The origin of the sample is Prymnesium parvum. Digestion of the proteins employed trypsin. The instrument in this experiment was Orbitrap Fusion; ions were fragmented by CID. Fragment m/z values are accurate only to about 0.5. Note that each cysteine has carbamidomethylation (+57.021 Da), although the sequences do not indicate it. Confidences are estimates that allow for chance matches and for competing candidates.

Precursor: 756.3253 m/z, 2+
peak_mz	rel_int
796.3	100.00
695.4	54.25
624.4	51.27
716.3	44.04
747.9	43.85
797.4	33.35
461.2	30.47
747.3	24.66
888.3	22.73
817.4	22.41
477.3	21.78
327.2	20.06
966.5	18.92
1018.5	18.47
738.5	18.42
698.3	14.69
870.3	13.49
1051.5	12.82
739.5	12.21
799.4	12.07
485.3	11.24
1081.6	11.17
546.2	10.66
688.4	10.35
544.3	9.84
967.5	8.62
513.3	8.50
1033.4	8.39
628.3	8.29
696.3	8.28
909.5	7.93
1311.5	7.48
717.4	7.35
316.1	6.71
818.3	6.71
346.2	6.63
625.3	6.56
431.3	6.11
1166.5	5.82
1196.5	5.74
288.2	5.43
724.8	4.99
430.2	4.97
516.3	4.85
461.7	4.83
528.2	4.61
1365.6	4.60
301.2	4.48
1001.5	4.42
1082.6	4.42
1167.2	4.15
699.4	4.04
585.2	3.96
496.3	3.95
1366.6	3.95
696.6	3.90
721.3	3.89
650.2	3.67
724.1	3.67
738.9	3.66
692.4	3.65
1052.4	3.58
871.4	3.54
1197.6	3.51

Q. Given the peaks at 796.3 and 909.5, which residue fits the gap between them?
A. The peaks are 113.2 apart, matching leucine or isoleucine (L/I) with residue mass 113.1.

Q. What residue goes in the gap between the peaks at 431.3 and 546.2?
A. The gap equals 114.9 and corresponds to aspartate (D), which has a residue mass of 115.0.

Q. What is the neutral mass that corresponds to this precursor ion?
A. Evaluating 2 × (m/z − 1.00728) gives 1510.636 Da.

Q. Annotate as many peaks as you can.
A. 288.2 (a3), 316.1 (b3), 346.2 (y3), 431.3 (b4), 461.2 (y4), 528.2 (b5-H2O), 546.2 (b5), 585.2 (b6-H2O), 624.4 (y5), 625.3 (y5 iso1), 695.4 (y6), 696.3 (y6 iso1), 698.3 (b7-H2O), 699.4 (b7-H2O iso1), 716.3 (b7), 717.4 (b7 iso1), 747.3 (prec-H2O++), 796.3 (y7), 797.4 (y7 iso1), 799.4 (b8-H2O), 817.4 (b8), 818.3 (b8 iso1), 870.3 (b9-H2O), 871.4 (b9-H2O iso1), 888.3 (b9), 909.5 (y8), 966.5 (y9), 967.5 (y9 iso1), 1033.4 (b10-H2O), 1051.5 (b10), 1052.4 (b10 iso1), 1081.6 (y10), 1082.6 (y10 iso1), 1166.5 (b11), 1196.5 (y11), 1197.6 (y11 iso1), 1311.5 (y12), 1365.6 (b13), 1366.6 (b13 iso1)

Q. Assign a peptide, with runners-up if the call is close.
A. AEDDDGLTAYDQAK
Certainty: almost certain